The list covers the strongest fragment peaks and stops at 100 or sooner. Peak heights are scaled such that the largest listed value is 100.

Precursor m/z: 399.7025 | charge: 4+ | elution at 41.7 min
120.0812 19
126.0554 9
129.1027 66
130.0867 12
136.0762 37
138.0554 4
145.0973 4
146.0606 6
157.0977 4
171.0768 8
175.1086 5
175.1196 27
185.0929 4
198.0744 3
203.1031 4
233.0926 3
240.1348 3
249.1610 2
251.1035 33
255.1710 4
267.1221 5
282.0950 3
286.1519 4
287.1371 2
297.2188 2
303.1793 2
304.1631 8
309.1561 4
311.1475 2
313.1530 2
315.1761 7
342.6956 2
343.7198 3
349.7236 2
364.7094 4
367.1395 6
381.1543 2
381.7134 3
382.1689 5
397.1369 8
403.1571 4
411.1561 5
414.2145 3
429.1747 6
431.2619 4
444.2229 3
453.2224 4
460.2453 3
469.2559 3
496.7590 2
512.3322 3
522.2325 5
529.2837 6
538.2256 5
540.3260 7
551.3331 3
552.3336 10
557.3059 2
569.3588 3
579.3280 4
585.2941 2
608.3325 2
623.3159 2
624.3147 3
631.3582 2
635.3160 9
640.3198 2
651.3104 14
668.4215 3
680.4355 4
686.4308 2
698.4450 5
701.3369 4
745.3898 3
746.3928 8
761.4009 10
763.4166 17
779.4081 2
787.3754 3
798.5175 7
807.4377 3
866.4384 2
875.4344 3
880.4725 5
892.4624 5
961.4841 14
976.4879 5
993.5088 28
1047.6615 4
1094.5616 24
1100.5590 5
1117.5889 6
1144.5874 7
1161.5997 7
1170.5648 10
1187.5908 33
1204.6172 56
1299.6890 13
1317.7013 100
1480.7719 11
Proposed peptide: DYISRAESQSRQR
ID confidence: almost certain, 99%
Modified residues: none
Matched intensity: 44%
Bonds covered: 8 of 12
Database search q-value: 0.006
Measured neutral mass: 1594.781 Da
Annotation: 175.12 (y1), 303.18 (y2), 761.40 (y6), 961.48 (y8), 1117.59 (y9), 1204.62 (y10), 1317.70 (y11), 1480.77 (y12), 635.32 (b5), 286.15 (y2-NH3), 529.28 (y4-NH3), 1100.56 (y9-NH3), 1187.59 (y10-NH3), 1299.69 (y11-H2O), 309.16 (b5-H2O²⁺), 251.10 (a2), 315.18 (int. SRA), 444.22 (int. SRAE), 136.08 (immonium Y)

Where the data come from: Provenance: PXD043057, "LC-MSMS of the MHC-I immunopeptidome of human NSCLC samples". The sample analysed here came from Homo sapiens. Frozen tumor tissue homogenized in CHAPS lysis buffer; MHC I complexes immunoprecipitated with W6/32 antibody beads, acid-eluted, peptides desalted on C18 stage tips; label-free nanoLC-MS/MS (C18, positive mode) on Q Exactive HF or Orbitrap Exploris 480. Conditions of this sample: material: lung tumor tissue; clinical group: non-small cell lung carcinoma; extract: MHC class I immunoprecipitation (W6/32), eluted peptides. These are peptides measured without any protease digest.